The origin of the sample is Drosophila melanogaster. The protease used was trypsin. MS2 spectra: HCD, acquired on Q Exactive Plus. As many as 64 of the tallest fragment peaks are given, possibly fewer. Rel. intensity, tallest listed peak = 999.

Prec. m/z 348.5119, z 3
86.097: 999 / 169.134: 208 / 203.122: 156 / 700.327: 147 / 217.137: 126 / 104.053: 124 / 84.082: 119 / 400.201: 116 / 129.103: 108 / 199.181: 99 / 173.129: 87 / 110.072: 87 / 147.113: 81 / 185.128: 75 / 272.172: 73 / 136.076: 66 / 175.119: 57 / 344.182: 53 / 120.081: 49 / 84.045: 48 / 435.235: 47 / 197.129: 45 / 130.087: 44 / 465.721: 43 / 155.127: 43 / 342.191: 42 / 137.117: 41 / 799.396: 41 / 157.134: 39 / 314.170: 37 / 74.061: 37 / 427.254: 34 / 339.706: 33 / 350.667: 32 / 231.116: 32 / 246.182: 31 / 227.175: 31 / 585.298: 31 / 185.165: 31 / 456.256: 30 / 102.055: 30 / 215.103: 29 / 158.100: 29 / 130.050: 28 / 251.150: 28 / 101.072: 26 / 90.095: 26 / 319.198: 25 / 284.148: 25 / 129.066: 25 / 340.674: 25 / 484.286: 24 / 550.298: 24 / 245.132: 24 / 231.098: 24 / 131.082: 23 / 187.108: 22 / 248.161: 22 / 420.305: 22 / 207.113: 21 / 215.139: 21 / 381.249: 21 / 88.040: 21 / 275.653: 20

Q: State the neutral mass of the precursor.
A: (m/z − 1.00728) × 3 = 1042.514 Da.

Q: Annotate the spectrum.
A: 147.113 -> y1 | 74.061 -> y1^2 | 248.161 -> y2 | 319.198 -> y3 | 456.256 -> y4 | 585.298 -> y5 | 700.327 -> y6 | 350.667 -> y6^2 | 799.396 -> y7 | 400.201 -> y7^2 | 465.721 -> y8^2 | 245.132 -> b2 | 129.103 -> y1-H2O | 130.087 -> y1-NH3 | 284.148 -> y5-H2O^2 | 217.137 -> a2 | 187.108 -> internal VD-CO | 203.122 -> internal MV-CO | 215.103 -> internal VD | 231.116 -> internal MV | 84.045 -> imm E-H2O | 84.082 -> imm K-NH3 | 86.097 -> imm L/I | 88.040 -> imm D | 102.055 -> imm E | 104.053 -> imm M | 110.072 -> imm H

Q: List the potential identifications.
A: LMVDEHATK
Match confidence: 99%
Next best: none

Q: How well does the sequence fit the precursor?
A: Calculation gives m/z 348.5112, hence an error of +2.0 ppm.

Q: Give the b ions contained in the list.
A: b2.